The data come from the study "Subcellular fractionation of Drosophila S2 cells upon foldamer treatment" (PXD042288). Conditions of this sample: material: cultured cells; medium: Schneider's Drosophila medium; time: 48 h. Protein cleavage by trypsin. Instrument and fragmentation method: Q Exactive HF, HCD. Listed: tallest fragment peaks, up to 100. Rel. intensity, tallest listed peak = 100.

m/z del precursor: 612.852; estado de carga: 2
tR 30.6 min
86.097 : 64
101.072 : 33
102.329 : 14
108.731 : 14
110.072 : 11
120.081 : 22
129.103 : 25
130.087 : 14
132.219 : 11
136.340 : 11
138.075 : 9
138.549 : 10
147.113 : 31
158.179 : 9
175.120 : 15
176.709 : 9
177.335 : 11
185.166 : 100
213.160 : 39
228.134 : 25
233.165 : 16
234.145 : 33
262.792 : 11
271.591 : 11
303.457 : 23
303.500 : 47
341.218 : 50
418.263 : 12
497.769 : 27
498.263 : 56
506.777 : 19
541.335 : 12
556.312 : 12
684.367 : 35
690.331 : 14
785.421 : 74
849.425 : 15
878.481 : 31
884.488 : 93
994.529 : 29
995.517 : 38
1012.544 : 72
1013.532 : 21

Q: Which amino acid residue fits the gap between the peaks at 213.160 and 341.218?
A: The match is glutamine (Q): gap 128.058, residue mass 128.059.

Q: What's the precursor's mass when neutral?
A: Result 1223.689 Da; calc: (m/z − 1.00728) × 2.

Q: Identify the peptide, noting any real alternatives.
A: {"LVQVTHEALSK": 0.99}

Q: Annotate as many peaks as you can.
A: 86.097 imm(L/I); 101.072 imm(Q); 110.072 imm(H); 129.103 y1-H2O; 130.087 y1-NH3; 147.113 y1; 185.166 a2; 213.160 b2; 228.134 internal-VQ; 234.145 y2; 341.218 b3; 418.263 y4; 497.769 y9-H2O++; 498.263 y9-NH3++; 506.777 y9++; 541.335 b5; 556.312 y10++; 684.367 y6; 785.421 y7; 878.481 b8; 884.488 y8; 994.529 y9-H2O; 995.517 y9-NH3; 1012.544 y9